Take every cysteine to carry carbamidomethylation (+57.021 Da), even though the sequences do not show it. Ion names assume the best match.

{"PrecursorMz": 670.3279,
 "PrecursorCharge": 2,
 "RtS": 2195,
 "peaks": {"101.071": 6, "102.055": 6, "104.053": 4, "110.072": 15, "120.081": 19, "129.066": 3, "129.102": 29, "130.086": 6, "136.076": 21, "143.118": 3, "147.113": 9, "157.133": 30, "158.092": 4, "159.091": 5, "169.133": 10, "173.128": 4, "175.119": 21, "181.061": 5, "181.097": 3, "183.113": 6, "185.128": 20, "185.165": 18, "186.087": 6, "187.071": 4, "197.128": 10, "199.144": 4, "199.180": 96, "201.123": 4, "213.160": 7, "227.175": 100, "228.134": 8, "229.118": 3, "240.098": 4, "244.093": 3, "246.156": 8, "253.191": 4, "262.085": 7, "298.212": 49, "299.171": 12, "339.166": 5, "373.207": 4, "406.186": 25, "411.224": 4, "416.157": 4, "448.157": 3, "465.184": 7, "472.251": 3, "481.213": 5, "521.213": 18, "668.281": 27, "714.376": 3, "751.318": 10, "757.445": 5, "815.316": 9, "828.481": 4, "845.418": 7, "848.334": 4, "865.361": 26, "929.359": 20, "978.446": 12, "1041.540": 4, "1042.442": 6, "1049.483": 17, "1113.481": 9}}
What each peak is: 104.053 [imm M], 120.081 [imm F], 157.133 [internal-LA-28], 158.092 [y1-17], 175.119 [y1], 185.128 [internal-LA], 199.180 [a2], 227.175 [b2], 228.134 [internal-LN], 246.156 [y2], 262.085 [internal-NM[Oxidation]], 298.212 [b3], 299.171 [internal-ALN], 406.186 [y3], 465.184 [y7^2+], 521.213 [y4], 668.281 [y5], 751.318 [y6-64], 815.316 [y6], 865.361 [y7-64], 929.359 [y7], 978.446 [y8-64], 1042.442 [y8], 1049.483 [y9-64], 1113.481 [y9]
Top candidate: LLALNM[Oxidation]FDCAR (firm, 99%)
Elemental formula: C57H94N16O17S2
Share of listed intensity explained: 69%
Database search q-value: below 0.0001
Source protein: asparagine synthase (glutamine-hydrolyzing) (asnB, B6EHL2)
Protein positions: 378-388
Protein's organism: Aliivibrio salmonicida

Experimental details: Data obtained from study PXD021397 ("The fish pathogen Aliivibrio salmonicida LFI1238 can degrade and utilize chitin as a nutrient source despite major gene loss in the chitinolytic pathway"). The biological material was derived from Aliivibrio salmonicida LFI1238. Recorded for this sample: strain: LFI1238; medium: minimal medium with 1% beta-chitin as sole carbon source; time: mid-exponential phase. enzyme=trypsin. MS/MS on Q Exactive, fragmentation by HCD.